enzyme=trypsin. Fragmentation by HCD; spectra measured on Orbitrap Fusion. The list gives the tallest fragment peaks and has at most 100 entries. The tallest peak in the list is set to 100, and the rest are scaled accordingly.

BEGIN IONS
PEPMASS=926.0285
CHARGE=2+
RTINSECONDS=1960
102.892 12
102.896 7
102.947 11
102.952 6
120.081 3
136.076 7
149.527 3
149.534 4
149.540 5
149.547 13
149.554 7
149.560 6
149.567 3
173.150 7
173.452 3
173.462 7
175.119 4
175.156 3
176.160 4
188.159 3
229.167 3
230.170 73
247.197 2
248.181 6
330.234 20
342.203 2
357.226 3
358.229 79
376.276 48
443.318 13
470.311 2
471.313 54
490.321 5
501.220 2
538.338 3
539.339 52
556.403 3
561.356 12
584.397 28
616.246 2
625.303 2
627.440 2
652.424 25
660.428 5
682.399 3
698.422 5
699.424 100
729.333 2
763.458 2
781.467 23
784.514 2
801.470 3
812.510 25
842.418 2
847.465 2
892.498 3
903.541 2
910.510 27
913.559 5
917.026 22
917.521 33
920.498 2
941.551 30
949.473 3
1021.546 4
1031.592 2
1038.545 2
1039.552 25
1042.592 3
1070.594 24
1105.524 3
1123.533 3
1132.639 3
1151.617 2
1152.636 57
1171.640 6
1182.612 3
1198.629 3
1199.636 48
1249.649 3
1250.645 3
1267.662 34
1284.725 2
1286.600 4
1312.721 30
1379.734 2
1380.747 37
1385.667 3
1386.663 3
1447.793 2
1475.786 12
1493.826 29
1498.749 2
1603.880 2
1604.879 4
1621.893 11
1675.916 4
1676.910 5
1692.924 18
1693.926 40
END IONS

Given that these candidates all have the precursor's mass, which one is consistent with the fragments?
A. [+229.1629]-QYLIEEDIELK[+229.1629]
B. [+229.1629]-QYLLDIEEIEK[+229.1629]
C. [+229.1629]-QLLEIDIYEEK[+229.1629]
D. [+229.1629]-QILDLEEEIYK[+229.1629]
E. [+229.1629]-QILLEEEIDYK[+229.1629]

[+229.1629]-QILDLEEEIYK[+229.1629], listed as D.

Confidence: confident, 99%
Identified fragments: 136.076 -> Y immonium, 230.170 -> cleaved tag, 330.234 -> a1, 342.203 -> ILD internal, 358.229 -> b1, 376.276 -> y1, 443.318 -> a2, 471.313 -> b2, 501.220 -> LEEE internal, 539.339 -> y2, 556.403 -> a3, 584.397 -> b3, 652.424 -> y3, 682.399 -> b4-NH3, 699.424 -> b4, 763.458 -> y4-H2O, 781.467 -> y4, 784.514 -> a5, 812.510 -> b5, 892.498 -> y5-H2O, 910.510 -> y5, 913.559 -> a6, 917.026 -> precursor-H2O^2, 917.521 -> precursor-NH3^2, 941.551 -> b6, 1021.546 -> y6-H2O, 1039.552 -> y6, 1042.592 -> a7, 1070.594 -> b7, 1152.636 -> y7, 1171.640 -> a8, 1182.612 -> b8-NH3, 1199.636 -> b8, 1249.649 -> y8-H2O, 1250.645 -> y8-NH3, 1267.662 -> y8, 1284.725 -> a9, 1312.721 -> b9, 1380.747 -> y9, 1447.793 -> a10, 1475.786 -> b10, 1493.826 -> y10